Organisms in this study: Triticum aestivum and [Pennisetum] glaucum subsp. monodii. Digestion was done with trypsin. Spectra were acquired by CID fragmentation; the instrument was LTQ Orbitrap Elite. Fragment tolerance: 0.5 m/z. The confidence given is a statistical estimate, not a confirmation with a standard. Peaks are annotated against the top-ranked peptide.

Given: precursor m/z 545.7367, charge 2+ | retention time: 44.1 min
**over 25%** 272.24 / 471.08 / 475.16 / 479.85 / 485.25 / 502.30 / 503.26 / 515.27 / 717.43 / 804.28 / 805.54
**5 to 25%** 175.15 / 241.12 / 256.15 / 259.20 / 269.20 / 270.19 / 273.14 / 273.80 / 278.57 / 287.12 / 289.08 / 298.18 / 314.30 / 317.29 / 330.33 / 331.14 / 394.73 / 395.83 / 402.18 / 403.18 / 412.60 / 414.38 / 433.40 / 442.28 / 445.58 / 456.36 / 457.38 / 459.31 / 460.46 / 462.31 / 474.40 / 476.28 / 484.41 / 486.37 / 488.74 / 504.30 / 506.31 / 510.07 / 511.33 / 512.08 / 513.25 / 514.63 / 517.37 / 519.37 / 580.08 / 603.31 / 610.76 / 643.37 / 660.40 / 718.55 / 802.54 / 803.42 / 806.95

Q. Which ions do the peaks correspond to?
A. 259.20 a(4) | 269.20 b(4)-H2O | 287.12 b(4) | 289.08 y(2) | 475.16 y(3) | 476.28 y(3) isotope | 603.31 y(4) | 660.40 y(5) | 717.43 y(6) | 718.55 y(6) isotope | 804.28 y(7)

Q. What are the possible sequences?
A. GGGDSGGQWRN
Confidence: 99%

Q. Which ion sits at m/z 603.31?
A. What appears at m/z 603.31 is y(4), namely the last 4 residues (QWRN), charge 1+.

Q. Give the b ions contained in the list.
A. b4.

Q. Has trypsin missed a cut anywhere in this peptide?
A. The number of missed sites is 1: after R10.

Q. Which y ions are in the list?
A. y2, y3, y4, y5, y6 and y7.